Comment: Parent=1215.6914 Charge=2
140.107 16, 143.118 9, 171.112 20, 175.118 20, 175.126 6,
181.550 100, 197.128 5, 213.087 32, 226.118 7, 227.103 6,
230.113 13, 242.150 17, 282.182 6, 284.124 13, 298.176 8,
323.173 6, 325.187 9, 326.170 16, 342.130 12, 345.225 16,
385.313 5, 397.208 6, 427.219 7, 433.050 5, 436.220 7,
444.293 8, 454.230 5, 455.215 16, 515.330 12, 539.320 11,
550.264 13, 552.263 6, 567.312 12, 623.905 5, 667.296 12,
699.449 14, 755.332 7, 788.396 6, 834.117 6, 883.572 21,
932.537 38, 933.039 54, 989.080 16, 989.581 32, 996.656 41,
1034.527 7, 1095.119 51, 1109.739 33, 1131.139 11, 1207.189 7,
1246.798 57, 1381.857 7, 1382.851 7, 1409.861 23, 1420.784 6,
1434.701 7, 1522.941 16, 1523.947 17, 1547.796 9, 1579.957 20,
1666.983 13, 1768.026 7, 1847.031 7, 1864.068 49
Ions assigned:
175.12	y1
345.23	y3
444.29	y4
515.33	y5
699.45	y6
883.57	y7
996.66	y8
1109.74	y9
1246.80	y10
623.91	y10²⁺
1409.86	y11
1522.94	y12
1864.07	y15
932.54	y15²⁺
989.08	y16²⁺
1095.12	y18²⁺
171.11	b2
242.15	b3
454.23	b5
567.31	b6
1547.80	b14
1847.03	y15-NH3
436.22	b5-H2O
143.12	a2
539.32	a6
213.09	internal PD
227.10	internal PE
282.18	internal LAP
284.12	internal APD
326.17	internal PDL
342.13	internal PED
397.21	internal LAPD
455.22	internal DLPE
552.26	internal PDLPE
667.30	internal PDLPED
755.33	internal PEDLYH
933.04	y15²⁺ M+1
989.58	y16²⁺ M+1
1523.95	y12 M+1
Rank 1: GLAPDLPEDLYHLIK(prop)K(prop)AVAVR
Est. probability: 90%
Chemical formula: C113H184N28O31
Calculated monoisotopic mass: 2429.3682 Da
Share of listed intensity explained: 71%
Backbone bonds with an ion: 15 of 20
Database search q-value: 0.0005

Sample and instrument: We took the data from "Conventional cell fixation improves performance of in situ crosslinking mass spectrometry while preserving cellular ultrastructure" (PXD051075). Organisms in this study: Escherichia coli and Homo sapiens. Sample details: strain: A549; material: cells; treatment: 4% formaldehyde fixation; dose: 1 mM labeling reagent; time: 30 min labeling; medium: Ham's F-12K with 10% FBS. Protease for the digest: trypsin. Instrument used: Orbitrap Eclipse. Fragmentation used: HCD.